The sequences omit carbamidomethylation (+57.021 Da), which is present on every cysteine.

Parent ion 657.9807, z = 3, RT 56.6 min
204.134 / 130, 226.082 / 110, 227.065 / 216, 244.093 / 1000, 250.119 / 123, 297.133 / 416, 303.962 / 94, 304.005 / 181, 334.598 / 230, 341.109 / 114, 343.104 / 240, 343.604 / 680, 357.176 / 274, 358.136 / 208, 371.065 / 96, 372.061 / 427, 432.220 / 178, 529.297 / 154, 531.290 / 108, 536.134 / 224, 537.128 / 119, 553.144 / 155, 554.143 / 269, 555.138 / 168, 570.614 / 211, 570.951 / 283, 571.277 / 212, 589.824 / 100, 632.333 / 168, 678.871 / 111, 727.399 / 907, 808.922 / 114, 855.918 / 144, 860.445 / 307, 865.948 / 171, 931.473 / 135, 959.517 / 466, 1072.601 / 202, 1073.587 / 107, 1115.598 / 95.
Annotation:
204.13  y2
529.30  y5
570.61  y15³⁺
570.95  y15³⁺ iso1
Leading candidate: FDPYEHEAVFHAPVEGK
Probability: 60%
Measured neutral mass: 1970.920 Da
Probable second peptide in the scan: DQIVDLTVGNNK [z=2] - b2 244.09, b3 357.18, y4 432.22, y5 531.29, b5 571.28, y6 632.33, y8 860.45, y9 959.52, y10 1072.60

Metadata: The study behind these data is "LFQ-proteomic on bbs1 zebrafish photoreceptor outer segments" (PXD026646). The sample material stems from Danio rerio. Outer segments isolated from dissected retinae, sucrose gradient enrichment, iST kit digestion (trypsin), iRT spike-in; nanoLC C18 (M-Class) on Q Exactive HF-X, DDA top20 HCD, label-free quantification. The protease used was trypsin. The method of fragmentation was HCD.